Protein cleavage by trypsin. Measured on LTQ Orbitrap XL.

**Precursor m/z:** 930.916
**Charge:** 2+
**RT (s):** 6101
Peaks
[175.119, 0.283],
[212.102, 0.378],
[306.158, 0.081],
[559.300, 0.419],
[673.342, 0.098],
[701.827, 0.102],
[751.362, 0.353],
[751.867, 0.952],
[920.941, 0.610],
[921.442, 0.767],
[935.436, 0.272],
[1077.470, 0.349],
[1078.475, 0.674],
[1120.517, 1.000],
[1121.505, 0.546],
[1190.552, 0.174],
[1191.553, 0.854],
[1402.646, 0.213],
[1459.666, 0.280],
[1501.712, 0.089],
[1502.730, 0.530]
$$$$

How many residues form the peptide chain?
The peptide is 18 residues long.

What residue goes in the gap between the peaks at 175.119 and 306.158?
Between the peaks lies a gap of 131.039, matching methionine (M), for which the residue mass is 131.040.

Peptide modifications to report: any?
None.

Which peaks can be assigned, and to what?
175.119 y1
306.158 y2
559.300 y5
673.342 y6
935.436 y8
1120.517 y10
1191.553 y11
1402.646 y13
701.827 y13^2
1459.666 y14

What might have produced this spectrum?
  ASDQGPNAGQFDNGPVMR, probability 99%

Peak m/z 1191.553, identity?
The peak at m/z 1191.553 is y11: the last 11 residues (AGQFDNGPVMR), charge 1+.

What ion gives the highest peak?
The signal at m/z 1120.517 corresponds to y10, namely the last 10 residues (GQFDNGPVMR), charge 1+.

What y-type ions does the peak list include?
y1, y2, y5, y6, y8, y10, y11, y13 and y14.

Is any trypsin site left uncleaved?
Count: 0.